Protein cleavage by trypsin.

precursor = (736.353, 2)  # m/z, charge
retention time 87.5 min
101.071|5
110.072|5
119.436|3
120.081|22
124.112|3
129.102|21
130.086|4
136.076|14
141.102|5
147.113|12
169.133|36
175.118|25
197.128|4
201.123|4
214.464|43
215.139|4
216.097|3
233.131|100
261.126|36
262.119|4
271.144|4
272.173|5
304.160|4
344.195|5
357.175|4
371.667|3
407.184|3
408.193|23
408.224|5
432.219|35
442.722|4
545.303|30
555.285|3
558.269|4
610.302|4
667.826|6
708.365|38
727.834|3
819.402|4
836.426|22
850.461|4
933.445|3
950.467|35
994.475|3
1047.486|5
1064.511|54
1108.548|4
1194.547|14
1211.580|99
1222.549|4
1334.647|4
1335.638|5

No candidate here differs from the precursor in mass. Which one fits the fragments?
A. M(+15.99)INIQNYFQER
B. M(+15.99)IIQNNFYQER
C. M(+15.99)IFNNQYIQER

Choice C (M(+15.99)IFNNQYIQER). Tally of matched b and y ions: 5 for A, 5 for B and 11 for C.

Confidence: near certain
Ions assigned: 101.071: Q immonium | 120.081: F immonium | 136.076: Y immonium | 175.118: y1 | 197.128: b2-CH4SO | 233.131: a2 | 261.126: b2 | 262.119: int. FN | 304.160: y2 | 344.195: b3-CH4SO | 408.193: b3 | 432.219: y3 | 545.303: y4 | 708.365: y5 | 727.834: prec-NH3++ | 819.402: y6-NH3 | 836.426: y6 | 933.445: y7-NH3 | 950.467: y7 | 1047.486: y8-NH3 | 1064.511: y8 | 1194.547: y9-NH3 | 1211.580: y9